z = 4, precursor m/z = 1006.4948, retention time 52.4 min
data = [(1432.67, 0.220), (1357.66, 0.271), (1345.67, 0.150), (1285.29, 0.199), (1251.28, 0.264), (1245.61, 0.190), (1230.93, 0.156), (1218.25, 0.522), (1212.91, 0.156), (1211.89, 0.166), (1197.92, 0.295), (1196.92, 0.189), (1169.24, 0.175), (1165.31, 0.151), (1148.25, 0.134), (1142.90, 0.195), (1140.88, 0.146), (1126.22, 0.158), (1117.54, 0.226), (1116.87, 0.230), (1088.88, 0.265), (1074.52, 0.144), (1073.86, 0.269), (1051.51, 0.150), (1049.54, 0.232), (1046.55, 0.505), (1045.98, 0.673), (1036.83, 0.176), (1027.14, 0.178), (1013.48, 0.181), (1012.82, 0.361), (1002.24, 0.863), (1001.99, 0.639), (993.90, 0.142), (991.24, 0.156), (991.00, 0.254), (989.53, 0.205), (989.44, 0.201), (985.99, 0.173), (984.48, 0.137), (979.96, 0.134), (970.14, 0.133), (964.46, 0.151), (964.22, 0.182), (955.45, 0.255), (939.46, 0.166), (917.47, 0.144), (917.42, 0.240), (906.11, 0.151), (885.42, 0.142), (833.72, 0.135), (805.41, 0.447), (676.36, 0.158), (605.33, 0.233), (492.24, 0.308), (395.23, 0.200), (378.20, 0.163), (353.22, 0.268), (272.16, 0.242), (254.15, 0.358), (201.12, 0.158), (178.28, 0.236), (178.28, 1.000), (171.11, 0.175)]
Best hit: GLTVM[Oxidation]ENLLQGHPDIQAVFAHNDEM[Oxidation]ALGALEAINSSGK
ID confidence: good
Other contenders: none in contention
Molecular formula: C172H276N48O59S2 | Precursor error: -0.3 ppm | Matched intensity: 46% | Cleavages seen: 17 of 37 | Protein's organism: Bacillus subtilis | Precursor neutral mass: 4021.950 Da | Order not fixed by the main ion series: G1-L2, N7-L9, G11-H12, P13-A17, V18-A26, A29-L30, S35-K38
Annotation: 171.11 [b2], 201.12 [internal TV], 254.15 [b3-H2O], 272.16 [b3], 353.22 [b4-H2O], 378.20 [y4], 492.24 [y5], 605.33 [y6], 676.36 [y7], 805.41 [y8], 917.47 [b17++], 955.45 [b26+++], 970.14 [y28+++], 989.53 [y10], 1001.99 [precursor-H2O++++], 1002.24 [precursor-NH3++++], 1012.82 [y29+++], 1046.55 [y11], 1126.22 [y32+++], 1169.24 [y33+++], 1218.25 [y34+++], 1251.28 [y35+++], 1357.66 [y26++], 1432.67 [b26++]

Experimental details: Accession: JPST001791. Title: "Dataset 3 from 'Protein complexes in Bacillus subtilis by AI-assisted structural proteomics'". The sample originates from Bacillus subtilis subsp. subtilis str. 168. Cells crosslinked in suspension with DSSO, lysed; soluble proteome fractionated by protein SEC into pools; tryptic digestion; crosslinked peptides enriched by SCX and separated by peptide SEC; Orbitrap Fusion Lumos or Q Exactive HF LC-MS/MS. Conditions of this sample: strain: 168; material: cells, soluble proteome; treatment: in-cell crosslinking with DSSO; extract: crosslinked peptides enriched by cation exchange and size exclusion chromatography. The proteins had been digested by trypsin. Run on Orbitrap Fusion Lumos.